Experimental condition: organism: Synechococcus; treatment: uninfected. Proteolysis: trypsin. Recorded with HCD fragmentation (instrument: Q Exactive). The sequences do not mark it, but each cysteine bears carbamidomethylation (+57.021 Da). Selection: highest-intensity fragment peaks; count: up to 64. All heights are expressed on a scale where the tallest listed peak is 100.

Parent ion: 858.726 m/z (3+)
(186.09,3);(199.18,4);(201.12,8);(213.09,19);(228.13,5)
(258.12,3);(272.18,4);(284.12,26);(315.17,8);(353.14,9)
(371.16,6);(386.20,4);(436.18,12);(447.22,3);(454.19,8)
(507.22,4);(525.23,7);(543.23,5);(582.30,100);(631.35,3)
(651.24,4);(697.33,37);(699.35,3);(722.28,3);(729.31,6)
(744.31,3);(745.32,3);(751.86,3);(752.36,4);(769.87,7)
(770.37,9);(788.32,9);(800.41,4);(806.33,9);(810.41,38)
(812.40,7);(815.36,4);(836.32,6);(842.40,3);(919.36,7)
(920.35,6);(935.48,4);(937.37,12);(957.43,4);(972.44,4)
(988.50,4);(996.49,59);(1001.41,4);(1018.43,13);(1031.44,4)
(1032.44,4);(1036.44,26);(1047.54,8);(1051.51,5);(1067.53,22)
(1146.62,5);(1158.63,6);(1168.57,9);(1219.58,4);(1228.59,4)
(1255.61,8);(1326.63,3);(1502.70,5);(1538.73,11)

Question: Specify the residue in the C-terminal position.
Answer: R = arginine.

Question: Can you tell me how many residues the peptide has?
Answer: It contains 23 residues.

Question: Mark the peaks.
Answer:
y4	582.30
y7	996.49
y6	810.41
y5	697.33
internal-PDA	284.12
b10	1036.44
y8	1067.53
internal-PD	213.09
b10-H2O	1018.43
b9	937.37
y13	1538.73
y13++ iso1	770.37
b8	806.33
y9	1168.57
b8-H2O	788.32
y10	1255.61
b2	201.12
b3	315.17
y13++	769.87
b9-H2O	919.36
b9-NH3	920.35
internal-PDAS	371.16
internal-IN	228.13
b4	386.20
b10-CH4SO	972.44
y11	1326.63
internal-AW	258.12
internal-NA	186.09

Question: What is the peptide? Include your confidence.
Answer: SINASDM(ox)AMVPDASTAWIDPFYR - 0.98

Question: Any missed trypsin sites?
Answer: No.

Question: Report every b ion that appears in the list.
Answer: b2, b3, b4, b8, b9 and b10.

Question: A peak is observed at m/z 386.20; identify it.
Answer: m/z 386.20 is assigned as b4, that is, the first 4 residues (SINA), charge 1+.